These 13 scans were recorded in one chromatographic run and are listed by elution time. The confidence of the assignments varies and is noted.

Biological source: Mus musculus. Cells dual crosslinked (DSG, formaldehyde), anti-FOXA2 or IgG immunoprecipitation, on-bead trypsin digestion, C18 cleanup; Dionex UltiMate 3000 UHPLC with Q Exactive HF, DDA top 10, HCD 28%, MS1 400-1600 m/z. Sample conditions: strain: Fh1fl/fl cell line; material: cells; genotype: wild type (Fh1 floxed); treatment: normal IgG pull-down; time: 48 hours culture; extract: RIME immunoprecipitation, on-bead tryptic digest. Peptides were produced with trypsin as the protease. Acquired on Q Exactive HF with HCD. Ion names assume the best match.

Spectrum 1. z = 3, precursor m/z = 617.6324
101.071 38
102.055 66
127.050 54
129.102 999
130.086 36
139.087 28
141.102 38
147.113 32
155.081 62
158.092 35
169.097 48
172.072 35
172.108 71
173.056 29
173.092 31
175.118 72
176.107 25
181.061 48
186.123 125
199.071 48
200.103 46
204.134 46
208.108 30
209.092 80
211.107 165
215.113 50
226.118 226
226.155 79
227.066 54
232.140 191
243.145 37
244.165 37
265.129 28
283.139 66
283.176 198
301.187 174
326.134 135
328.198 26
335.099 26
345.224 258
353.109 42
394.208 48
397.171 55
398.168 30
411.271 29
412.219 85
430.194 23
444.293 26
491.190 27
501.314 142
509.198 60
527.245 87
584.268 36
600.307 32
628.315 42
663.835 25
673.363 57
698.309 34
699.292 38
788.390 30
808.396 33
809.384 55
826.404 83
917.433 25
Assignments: 147.113 (y1+); 204.134 (y2+); 301.187 (y3+); 628.315 (y11++); 663.835 (y12++); 211.107 (b2+); 326.134 (b3+); 397.171 (b4+); 129.102 (y1-H2O+); 130.086 (y1-NH3+); 186.123 (y2-H2O+); 283.176 (y3-H2O+); 411.271 (y4-H2O+); 101.071 (Imm-Q); 102.055 (Imm-E)
First choice: LN[Ammonia-loss]DAQAPKEEDNNKPGK, low, 40%

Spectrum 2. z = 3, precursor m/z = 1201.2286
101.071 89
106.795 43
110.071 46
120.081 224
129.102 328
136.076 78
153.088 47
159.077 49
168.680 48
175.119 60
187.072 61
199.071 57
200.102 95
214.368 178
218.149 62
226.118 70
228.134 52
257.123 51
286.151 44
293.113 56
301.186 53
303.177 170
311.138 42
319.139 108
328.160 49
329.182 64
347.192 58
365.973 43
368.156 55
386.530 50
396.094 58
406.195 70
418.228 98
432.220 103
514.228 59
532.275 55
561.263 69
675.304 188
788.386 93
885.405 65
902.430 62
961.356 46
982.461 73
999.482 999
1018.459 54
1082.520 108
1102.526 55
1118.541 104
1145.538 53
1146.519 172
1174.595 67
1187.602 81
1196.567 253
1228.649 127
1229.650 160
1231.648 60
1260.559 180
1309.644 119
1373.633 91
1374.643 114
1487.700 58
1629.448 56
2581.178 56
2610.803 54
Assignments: 175.119 (y1+); 303.177 (y2+); 432.220 (y3+); 561.263 (y4+); 675.304 (y5+); 788.386 (y6+); 902.430 (y7+); 999.482 (y8+); 1146.519 (y9+); 1260.559 (y10+); 1373.633 (y11+); 187.072 (b2+); 514.228 (b5+); 1018.459 (b9+); 286.151 (y2-NH3+); 982.461 (y8-NH3+); 1082.520 (y9-CH4SO+); 1196.567 (y10-CH4SO+); 1309.644 (y11-CH4SO+); 368.156 (b4-H2O+); 159.077 (a2+); 200.102 (internal AQ); 228.134 (internal LN); 257.123 (internal QQ); 293.113 (internal YE); 311.138 (internal FY); 328.160 (internal AQQ); 406.195 (internal YEI); 101.071 (Imm-Q); 120.081 (Imm-F); 136.076 (Imm-Y); 1374.643 (y11+ isotope)
First choice: ADAQQNKFN[Deamidated]KDQQSAFYEILNM[Oxidation]PNLNEEQR selected as M+1, low, 50%; else ADAQQNKFN[Deamidated]KDQQ[Deamidated]SAFYEILNM[Oxidation]PNLNEEQR, very low, 15%; else ADAQQNKFN[Deamidated]KDQ[Deamidated]QSAFYEILNM[Oxidation]PNLNEEQR, very low, 15%

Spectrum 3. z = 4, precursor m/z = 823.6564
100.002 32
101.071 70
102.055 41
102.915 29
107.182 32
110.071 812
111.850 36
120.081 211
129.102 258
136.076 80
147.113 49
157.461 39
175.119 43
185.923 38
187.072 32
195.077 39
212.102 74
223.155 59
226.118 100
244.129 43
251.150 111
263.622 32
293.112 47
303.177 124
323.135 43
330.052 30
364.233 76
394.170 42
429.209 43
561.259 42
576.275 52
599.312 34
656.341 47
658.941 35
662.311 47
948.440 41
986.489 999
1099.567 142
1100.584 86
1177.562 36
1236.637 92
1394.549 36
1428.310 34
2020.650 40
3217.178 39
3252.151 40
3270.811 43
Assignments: 175.119 (y1+); 303.177 (y2+); 561.259 (y4+); 662.311 (y5+); 986.489 (y8+); 1099.567 (y9+); 1236.637 (y10+); 187.072 (b2+); 429.209 (b4+); 576.275 (b5+); 948.440 (b8+); 212.102 (internal PN); 223.155 (internal LH-CO); 244.129 (internal N[Deamidated]K); 251.150 (internal LH); 293.112 (internal YE); 364.233 (internal ILH); 101.071 (Imm-Q); 102.055 (Imm-E); 110.071 (Imm-H); 120.081 (Imm-F); 136.076 (Imm-Y)
First choice: ADNKFN[Deamidated]KEQQNAFYEILHLPNLTEEQR selected as M+1, moderate, 70%; else ADNKFN[Deamidated]KEQQN[Deamidated]AFYEILHLPNLTEEQR, very low, 5%

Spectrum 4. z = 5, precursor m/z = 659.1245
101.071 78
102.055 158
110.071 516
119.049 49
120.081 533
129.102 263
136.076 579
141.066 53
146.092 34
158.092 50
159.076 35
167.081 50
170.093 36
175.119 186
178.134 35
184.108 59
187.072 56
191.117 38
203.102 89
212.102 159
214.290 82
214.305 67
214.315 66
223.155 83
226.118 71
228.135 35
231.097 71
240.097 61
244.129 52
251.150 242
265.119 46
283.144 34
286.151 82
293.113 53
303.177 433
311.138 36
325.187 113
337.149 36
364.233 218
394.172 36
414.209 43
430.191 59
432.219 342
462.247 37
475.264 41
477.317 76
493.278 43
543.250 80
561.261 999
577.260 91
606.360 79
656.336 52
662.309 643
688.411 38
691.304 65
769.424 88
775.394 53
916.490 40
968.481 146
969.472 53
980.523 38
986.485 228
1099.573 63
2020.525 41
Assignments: 175.119 (y1+); 303.177 (y2+); 432.219 (y3+); 561.261 (y4+); 662.309 (y5+); 775.394 (y6+); 986.485 (y8+); 1099.573 (y9+); 187.072 (b2+); 430.191 (b4+); 577.260 (b5+); 691.304 (b6+); 158.092 (y1-NH3+); 286.151 (y2-NH3+); 414.209 (y3-H2O+); 543.250 (y4-H2O+); 968.481 (y8-H2O+); 337.149 (b6-H2O++); 159.076 (a2+); 184.108 (internal PN-CO); 203.102 (internal TE-CO); 212.102 (internal PN); 223.155 (internal LH-CO); 228.135 (internal NL); 231.097 (internal TE); 244.129 (internal N[Deamidated]K); 251.150 (internal LH); 265.119 (internal YE-CO); 283.144 (internal FY-CO); 293.113 (internal YE); 311.138 (internal FY); 325.187 (internal LPN); 364.233 (internal ILH); 462.247 (internal HLPN); 477.317 (internal ILHL); 493.278 (internal EILH); 101.071 (Imm-Q); 102.055 (Imm-E); 110.071 (Imm-H); 120.081 (Imm-F); 136.076 (Imm-Y)
First choice: ADN[Deamidated]KFNKEQQN[Deamidated]AFYEILHLPNLTEEQR, very low, 35%; else ADN[Deamidated]KFNKEQQNAFYEILHLPNLTEEQR selected as M+1, very low, 30%; else ADN[Deamidated]KFNKEQQ[Deamidated]NAFYEILHLPNLTEEQR, very low, 10%; else ADN[Deamidated]KFNKEQ[Deamidated]QNAFYEILHLPNLTEEQR, very low, 10%

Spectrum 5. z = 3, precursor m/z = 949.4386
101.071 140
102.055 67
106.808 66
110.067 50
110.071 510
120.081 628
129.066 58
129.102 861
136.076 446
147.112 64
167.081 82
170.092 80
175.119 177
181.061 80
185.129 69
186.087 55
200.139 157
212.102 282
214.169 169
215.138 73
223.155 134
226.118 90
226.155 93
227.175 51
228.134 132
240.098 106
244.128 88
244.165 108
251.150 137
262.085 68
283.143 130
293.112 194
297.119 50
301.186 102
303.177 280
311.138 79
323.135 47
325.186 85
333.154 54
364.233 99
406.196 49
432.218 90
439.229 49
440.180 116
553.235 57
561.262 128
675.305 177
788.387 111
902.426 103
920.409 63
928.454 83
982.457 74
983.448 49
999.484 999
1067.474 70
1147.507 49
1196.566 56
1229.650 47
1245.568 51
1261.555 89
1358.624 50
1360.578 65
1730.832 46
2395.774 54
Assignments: 175.119 (y1+); 303.177 (y2+); 432.218 (y3+); 561.262 (y4+); 675.305 (y5+); 788.387 (y6+); 902.426 (y7+); 999.484 (y8+); 1261.555 (y10+); 920.409 (b8+); 1067.474 (b9+); 982.457 (y8-NH3+); 325.186 (internal PNL); 406.196 (internal YEI); 439.229 (internal PNLN); 440.180 (internal FYE); 101.071 (Imm-Q); 102.055 (Imm-E); 120.081 (Imm-F); 136.076 (Imm-Y)
First choice: FN[Deamidated]KDQQSAFYEILN[Deamidated]M[Oxidation]PNLNEEQR, low, 50%; else FN[Deamidated]KDQQSAFYEILNM[Oxidation]PNLNEEQR selected as M+1, very low, 15%; else FNKDQQ[Deamidated]SAFYEILN[Deamidated]M[Oxidation]PNLNEEQR, very low, 15%; else FNKDQ[Deamidated]QSAFYEILN[Deamidated]M[Oxidation]PNLNEEQR, very low, 15%

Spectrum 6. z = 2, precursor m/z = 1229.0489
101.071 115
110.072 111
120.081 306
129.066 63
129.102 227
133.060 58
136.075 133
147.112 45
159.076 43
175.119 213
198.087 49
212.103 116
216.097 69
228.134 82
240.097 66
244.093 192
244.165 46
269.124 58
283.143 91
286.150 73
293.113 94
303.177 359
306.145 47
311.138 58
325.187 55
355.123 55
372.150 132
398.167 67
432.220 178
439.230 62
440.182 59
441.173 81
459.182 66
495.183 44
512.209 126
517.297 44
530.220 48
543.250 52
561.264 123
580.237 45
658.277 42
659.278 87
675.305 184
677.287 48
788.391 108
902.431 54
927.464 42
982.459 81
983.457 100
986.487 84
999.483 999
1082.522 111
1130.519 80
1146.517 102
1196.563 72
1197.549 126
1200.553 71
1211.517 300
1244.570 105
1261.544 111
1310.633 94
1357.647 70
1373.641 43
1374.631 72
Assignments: 175.119 (y1+); 303.177 (y2+); 432.220 (y3+); 561.264 (y4+); 675.305 (y5+); 788.391 (y6+); 902.431 (y7+); 999.483 (y8+); 1146.517 (y9+); 1261.544 (y10+); 1374.631 (y11+); 244.093 (b2+); 372.150 (b3+); 459.182 (b4+); 530.220 (b5+); 677.287 (b6+); 286.150 (y2-NH3+); 543.250 (y4-H2O+); 658.277 (y5-NH3+); 982.459 (y8-NH3+); 1082.522 (y9-CH4SO+); 1197.549 (y10-CH4SO+); 1310.633 (y11-CH4SO+); 355.123 (b3-NH3+); 441.173 (b4-H2O+); 512.209 (b5-H2O+); 659.278 (b6-H2O+); 216.097 (a2+); 159.076 (internal SA); 212.103 (internal PN); 228.134 (internal NL); 283.143 (internal FY-CO); 293.113 (internal YE); 306.145 (internal SAF); 311.138 (internal FY); 325.187 (internal PNL); 439.230 (internal PNLN); 440.182 (internal FYE); 101.071 (Imm-Q); 120.081 (Imm-F); 136.075 (Imm-Y); 983.457 (y8-NH3+ isotope)
First choice: DQQSAFYEILN[Deamidated]M[Oxidation]PNLNEEQR selected as M+1, high, 85%

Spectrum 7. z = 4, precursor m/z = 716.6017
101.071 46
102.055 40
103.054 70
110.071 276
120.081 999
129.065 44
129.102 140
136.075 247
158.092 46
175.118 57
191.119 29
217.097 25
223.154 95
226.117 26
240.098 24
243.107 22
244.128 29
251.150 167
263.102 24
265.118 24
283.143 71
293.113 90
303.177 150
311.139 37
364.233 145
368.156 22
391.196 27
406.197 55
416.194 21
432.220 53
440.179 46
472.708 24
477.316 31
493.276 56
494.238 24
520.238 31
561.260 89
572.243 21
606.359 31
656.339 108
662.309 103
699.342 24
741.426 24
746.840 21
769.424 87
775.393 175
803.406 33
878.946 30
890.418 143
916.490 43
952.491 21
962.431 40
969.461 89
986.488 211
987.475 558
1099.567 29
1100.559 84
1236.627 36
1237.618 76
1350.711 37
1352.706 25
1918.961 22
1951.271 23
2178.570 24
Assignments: 175.118 (y1+); 303.177 (y2+); 432.220 (y3+); 561.260 (y4+); 662.309 (y5+); 775.393 (y6+); 890.418 (y7+); 987.475 (y8+); 494.238 (y8++); 1100.559 (y9+); 1237.618 (y10+); 263.102 (b2+); 391.196 (b3+); 520.238 (b4+); 158.092 (y1-NH3+); 969.461 (y8-H2O+); 472.708 (b8-NH3++); 223.154 (internal LH-CO); 243.107 (internal QN); 244.128 (internal N[Deamidated]K); 251.150 (internal LH); 265.118 (internal YE-CO); 283.143 (internal FY-CO); 293.113 (internal YE); 311.139 (internal FY); 364.233 (internal ILH); 406.197 (internal YEI); 440.179 (internal FYE); 477.316 (internal ILHL); 493.276 (internal EILH); 101.071 (Imm-Q); 102.055 (Imm-E); 110.071 (Imm-H); 120.081 (Imm-F); 136.075 (Imm-Y)
First choice: FN[Deamidated]KEQQNAFYEILHLPN[Deamidated]LTEEQR, high, 95%

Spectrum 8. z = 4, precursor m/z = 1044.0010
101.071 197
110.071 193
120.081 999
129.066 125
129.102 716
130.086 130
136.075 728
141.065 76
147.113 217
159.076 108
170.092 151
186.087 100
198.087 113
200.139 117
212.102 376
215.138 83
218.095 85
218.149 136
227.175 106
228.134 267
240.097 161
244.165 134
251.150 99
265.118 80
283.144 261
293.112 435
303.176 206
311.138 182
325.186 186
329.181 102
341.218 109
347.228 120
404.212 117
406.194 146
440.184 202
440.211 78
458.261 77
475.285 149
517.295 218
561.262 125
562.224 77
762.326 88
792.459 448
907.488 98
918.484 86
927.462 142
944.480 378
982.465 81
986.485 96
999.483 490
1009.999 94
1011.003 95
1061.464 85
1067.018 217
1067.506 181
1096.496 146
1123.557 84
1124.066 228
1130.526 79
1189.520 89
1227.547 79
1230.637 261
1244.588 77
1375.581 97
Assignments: 147.113 (y1+); 347.228 (y3+); 475.285 (y4+); 792.459 (y7+); 907.488 (y8+); 944.480 (y16++); 1009.999 (y17++); 1067.018 (y18++); 1123.557 (y19++); 562.224 (b5+); 1061.464 (b9+); 1189.520 (b10+); 1375.581 (b12+); 129.102 (y1-H2O+); 130.086 (y1-NH3+); 458.261 (y4-NH3+); 159.076 (a2+); 325.186 (internal PNL); 329.181 (internal IQS); 341.218 (internal ILN); 406.194 (internal YEI); 440.184 (internal FYE); 101.071 (Imm-Q); 120.081 (Imm-F); 136.075 (Imm-Y)
First choice: ADNNFNKEQQN[Deamidated]AFYEILNMPNLNEEQRN[Deamidated]GFIQSLK, low, 45%; else ADNNFNKEQQNAFYEILNMPNLNEEQRN[Deamidated]GFIQSLK selected as M+1, very low, 35%
Deamidation and a 13C precursor both add about 1 Da.

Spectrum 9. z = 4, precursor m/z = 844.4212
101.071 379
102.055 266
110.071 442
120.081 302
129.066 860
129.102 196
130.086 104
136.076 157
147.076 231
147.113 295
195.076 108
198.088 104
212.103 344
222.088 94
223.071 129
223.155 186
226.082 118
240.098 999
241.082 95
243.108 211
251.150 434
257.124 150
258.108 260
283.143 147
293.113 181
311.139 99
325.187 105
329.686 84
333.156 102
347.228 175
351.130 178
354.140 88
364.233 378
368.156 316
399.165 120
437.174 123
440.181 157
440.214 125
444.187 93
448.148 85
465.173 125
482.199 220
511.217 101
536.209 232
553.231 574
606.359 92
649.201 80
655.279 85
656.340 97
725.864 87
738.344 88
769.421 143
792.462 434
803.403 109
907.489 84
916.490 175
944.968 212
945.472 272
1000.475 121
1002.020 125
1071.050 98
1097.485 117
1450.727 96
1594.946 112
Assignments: 147.113 (y1+); 347.228 (y3+); 792.462 (y7+); 907.489 (y8+); 1450.727 (y12+); 725.864 (y12++); 944.968 (y16++); 258.108 (b2+); 129.102 (y1-H2O+); 130.086 (y1-NH3+); 240.098 (b2-H2O+); 241.082 (b2-NH3+); 368.156 (b3-H2O+); 482.199 (b4-H2O+); 553.231 (b5-H2O+); 102.055 (a1+); 325.187 (internal LPN); 333.156 (internal NAF); 364.233 (internal ILH); 440.181 (internal FYE); 511.217 (internal AFYE); 101.071 (Imm-Q); 110.071 (Imm-H); 120.081 (Imm-F); 136.076 (Imm-Y); 945.472 (y16++ isotope)
First choice: EQQNAFYEILHLPNLNEEQ[Deamidated]RN[Deamidated]GFIQSLK, moderate, 70%; else EQQNAFYEILHLPNLN[Deamidated]EEQRN[Deamidated]GFIQSLK, very low, 5%; else EQQNAFYEILHLPN[Deamidated]LNEEQRN[Deamidated]GFIQSLK, very low, 5%
Positional isomers that this scan does not fully resolve.

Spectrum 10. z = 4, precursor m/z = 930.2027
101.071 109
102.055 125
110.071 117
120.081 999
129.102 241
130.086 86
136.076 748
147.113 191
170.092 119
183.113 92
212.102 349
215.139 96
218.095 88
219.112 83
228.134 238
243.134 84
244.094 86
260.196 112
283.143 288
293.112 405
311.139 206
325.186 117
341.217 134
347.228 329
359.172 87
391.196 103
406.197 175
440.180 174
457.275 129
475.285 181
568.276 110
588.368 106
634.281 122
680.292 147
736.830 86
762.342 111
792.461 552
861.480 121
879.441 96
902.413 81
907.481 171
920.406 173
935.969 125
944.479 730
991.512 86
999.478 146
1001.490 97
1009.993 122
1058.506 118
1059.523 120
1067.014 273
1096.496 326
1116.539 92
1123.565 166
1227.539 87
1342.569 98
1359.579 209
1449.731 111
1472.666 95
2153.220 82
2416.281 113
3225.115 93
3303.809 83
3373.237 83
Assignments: 147.113 (y1+); 260.196 (y2+); 347.228 (y3+); 475.285 (y4+); 588.368 (y5+); 792.461 (y7+); 907.481 (y8+); 1449.731 (y12+); 944.479 (y16++); 1009.993 (y17++); 1067.014 (y18++); 1123.565 (y19++); 391.196 (b3+); 634.281 (b5+); 762.342 (b6+); 920.406 (b8+); 1359.579 (b11+); 680.292 (b11++); 1472.666 (b12+); 736.830 (b12++); 129.102 (y1-H2O+); 130.086 (y1-NH3+); 457.275 (y4-H2O+); 935.969 (y16-NH3++); 1001.490 (y17-NH3++); 1058.506 (y18-NH3++); 1342.569 (b11-NH3+); 212.102 (internal PN); 215.139 (internal EI-CO); 219.112 (internal AF); 228.134 (internal LN); 243.134 (internal EI); 244.094 (internal DQ); 283.143 (internal FY-CO); 293.112 (internal YE); 311.139 (internal FY); 325.186 (internal PNL); 341.217 (internal ILN); 359.172 (internal LNM); 406.197 (internal YEI); 440.180 (internal FYE); 101.071 (Imm-Q); 102.055 (Imm-E); 120.081 (Imm-F); 136.076 (Imm-Y)
First choice: FN[Deamidated]KDQQSAFYEILNMPNLNEEQRN[Deamidated]GFIQSLK, high, 90%

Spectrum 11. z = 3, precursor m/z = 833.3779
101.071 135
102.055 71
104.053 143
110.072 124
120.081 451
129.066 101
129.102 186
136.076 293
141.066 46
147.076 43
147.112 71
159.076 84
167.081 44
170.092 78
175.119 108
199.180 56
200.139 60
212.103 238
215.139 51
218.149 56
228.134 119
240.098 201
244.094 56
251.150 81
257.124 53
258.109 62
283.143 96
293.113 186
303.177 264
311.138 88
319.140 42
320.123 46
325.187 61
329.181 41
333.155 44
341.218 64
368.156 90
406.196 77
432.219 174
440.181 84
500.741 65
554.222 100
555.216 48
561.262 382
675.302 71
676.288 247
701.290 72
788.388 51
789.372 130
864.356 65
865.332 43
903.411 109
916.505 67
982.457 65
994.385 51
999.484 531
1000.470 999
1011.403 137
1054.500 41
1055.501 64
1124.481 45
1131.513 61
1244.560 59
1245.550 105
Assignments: 175.119 (y1+); 303.177 (y2+); 432.219 (y3+); 561.262 (y4+); 676.288 (y5+); 789.372 (y6+); 903.411 (y7+); 1000.470 (y8+); 500.741 (y8++); 258.109 (b2+); 1011.403 (b8+); 1124.481 (b9+); 982.457 (y8-H2O+); 240.098 (b2-H2O+); 368.156 (b3-H2O+); 554.222 (b5-H2O+); 701.290 (b6-H2O+); 864.356 (b7-H2O+); 865.332 (b7-NH3+); 994.385 (b8-NH3+); 102.055 (a1+); 200.139 (internal LN-CO); 212.103 (internal PN); 228.134 (internal LN); 244.094 (internal QN[Deamidated]); 257.124 (internal QQ); 283.143 (internal FY-CO); 293.113 (internal YE); 311.138 (internal FY); 325.187 (internal PNL); 341.218 (internal ILN); 406.196 (internal YEI); 440.181 (internal FYE); 101.071 (Imm-Q); 104.053 (Imm-M); 120.081 (Imm-F); 136.076 (Imm-Y)
First choice: EQQN[Deamidated]AFYEILNM[Oxidation]PNLN[Deamidated]EEQR, high, 90%

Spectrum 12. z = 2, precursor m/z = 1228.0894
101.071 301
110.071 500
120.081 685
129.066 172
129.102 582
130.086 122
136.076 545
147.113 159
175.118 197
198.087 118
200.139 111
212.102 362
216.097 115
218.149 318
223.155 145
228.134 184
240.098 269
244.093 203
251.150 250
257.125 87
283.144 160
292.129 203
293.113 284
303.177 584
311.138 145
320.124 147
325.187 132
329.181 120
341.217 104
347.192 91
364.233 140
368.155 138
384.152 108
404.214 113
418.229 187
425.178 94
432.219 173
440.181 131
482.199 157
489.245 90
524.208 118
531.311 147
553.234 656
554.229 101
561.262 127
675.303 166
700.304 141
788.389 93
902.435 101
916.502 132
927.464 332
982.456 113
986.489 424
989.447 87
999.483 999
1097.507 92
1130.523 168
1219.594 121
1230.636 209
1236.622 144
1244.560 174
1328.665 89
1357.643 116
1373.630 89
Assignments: no ion series assigned
First choice: none found

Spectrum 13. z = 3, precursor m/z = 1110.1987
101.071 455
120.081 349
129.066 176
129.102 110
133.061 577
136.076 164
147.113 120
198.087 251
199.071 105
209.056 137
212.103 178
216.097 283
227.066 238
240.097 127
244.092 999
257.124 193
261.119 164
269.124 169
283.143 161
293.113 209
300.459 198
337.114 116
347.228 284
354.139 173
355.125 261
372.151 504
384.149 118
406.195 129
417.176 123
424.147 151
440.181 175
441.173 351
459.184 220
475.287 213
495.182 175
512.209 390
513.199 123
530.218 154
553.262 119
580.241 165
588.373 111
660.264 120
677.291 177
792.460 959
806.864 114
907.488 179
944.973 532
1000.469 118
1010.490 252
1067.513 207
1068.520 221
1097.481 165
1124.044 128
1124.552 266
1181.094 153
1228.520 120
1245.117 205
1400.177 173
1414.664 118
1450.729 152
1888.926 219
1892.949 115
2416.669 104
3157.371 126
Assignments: 147.113 (y1+); 347.228 (y3+); 475.287 (y4+); 588.373 (y5+); 792.460 (y7+); 907.488 (y8+); 1888.926 (y16+); 944.973 (y16++); 1010.490 (y17++); 1067.513 (y18++); 1245.117 (y21++); 1400.177 (y23++); 244.092 (b2+); 372.151 (b3+); 459.184 (b4+); 530.218 (b5+); 677.291 (b6+); 129.102 (y1-H2O+); 227.066 (b2-NH3+); 354.139 (b3-H2O+); 355.125 (b3-NH3+); 441.173 (b4-H2O+); 512.209 (b5-H2O+); 513.199 (b5-NH3+); 660.264 (b6-NH3+); 216.097 (a2+); 212.103 (internal PN); 257.124 (internal QQ); 293.113 (internal YE); 406.195 (internal YEI); 440.181 (internal FYE); 553.262 (internal FYEI); 101.071 (Imm-Q); 120.081 (Imm-F); 136.076 (Imm-Y)
First choice: DQQSAFYEILNMPNLNEEQ[Deamidated]RN[Deamidated]GFIQSLK, low, 50%; else DQQSAFYEILNMPN[Deamidated]LNEEQRN[Deamidated]GFIQSLK, very low, 25%; else DQQSAFYEILNMPNLN[Deamidated]EEQRN[Deamidated]GFIQSLK, very low, 20%
Positional isomers that this scan does not fully resolve.